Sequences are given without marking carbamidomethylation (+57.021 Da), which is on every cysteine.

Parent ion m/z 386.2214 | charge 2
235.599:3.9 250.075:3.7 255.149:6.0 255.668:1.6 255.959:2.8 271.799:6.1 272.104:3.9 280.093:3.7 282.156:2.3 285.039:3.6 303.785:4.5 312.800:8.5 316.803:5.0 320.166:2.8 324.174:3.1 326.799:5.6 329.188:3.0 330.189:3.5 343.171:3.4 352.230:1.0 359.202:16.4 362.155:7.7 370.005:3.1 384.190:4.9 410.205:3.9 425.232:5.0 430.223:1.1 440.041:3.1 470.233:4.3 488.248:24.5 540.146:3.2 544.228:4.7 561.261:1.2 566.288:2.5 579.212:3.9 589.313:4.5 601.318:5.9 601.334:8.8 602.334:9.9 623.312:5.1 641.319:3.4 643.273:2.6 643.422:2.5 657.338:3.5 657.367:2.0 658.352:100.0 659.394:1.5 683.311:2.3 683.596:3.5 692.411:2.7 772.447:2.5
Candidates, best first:
#1 LGLESPR (almost certain, 99%)
Modified residues: none
Mass error: -0.5 ppm
Order not fixed by the main ion series: S5-R7
Labelled peaks: 658.352 -> y6+, 488.248 -> y4+, 359.202 -> y3+, 601.334 -> y5+, 255.149 -> y2-NH3+, 470.233 -> y4-H2O+, 641.319 -> y6-NH3+

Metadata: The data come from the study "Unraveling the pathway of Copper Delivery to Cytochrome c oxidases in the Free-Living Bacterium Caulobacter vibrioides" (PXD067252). The sample was prepared from Caulobacter vibrioides NA1000. The sample: strain: NA1000; material: whole cells. enzyme=trypsin. Acquired on timsTOF Pro.